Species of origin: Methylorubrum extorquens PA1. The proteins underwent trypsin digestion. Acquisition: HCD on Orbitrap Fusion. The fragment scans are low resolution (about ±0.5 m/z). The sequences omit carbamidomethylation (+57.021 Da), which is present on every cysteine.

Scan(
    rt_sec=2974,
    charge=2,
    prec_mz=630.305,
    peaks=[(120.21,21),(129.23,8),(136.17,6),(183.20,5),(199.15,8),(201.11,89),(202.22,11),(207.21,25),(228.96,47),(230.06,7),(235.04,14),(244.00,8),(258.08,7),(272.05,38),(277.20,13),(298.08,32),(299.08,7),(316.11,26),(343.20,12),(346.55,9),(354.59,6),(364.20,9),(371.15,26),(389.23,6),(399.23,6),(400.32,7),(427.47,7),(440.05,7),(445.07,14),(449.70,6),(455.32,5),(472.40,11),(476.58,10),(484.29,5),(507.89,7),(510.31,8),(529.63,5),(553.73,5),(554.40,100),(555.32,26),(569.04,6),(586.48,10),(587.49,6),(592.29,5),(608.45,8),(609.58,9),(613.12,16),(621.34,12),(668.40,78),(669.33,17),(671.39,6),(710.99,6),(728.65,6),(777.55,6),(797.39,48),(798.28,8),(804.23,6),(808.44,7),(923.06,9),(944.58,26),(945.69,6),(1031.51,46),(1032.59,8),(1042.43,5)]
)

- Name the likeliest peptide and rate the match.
  DLSFENPNAPR
ID confidence: firm, 99%
Could also be: n/a

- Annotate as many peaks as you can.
  y(2) 272.05 | y(3) 343.20 | y(5) 554.40 | y(6) 668.40 | y(7) 797.39 | y(7)++ 399.23 | y(8) 944.58 | y(9) 1031.51 | b(2) 228.96 | b(3) 316.11 | b(5) 592.29 | b(3)-H2O 298.08 | b(4)-H2O 445.07 | a(2) 201.11 | precursor-H2O++ 621.34 | imm F 120.21 | y(5) isotope 555.32 | y(6) isotope 669.33 | y(7) isotope 798.28 | y(8) isotope 945.69 | y(9) isotope 1032.59

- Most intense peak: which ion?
  Ion y(5) is the peak at m/z 554.40: the last 5 residues (PNAPR), charge 1+.

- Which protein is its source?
  Protein-export protein SecB (secB, A0A1S1P824), residues 30 to 40.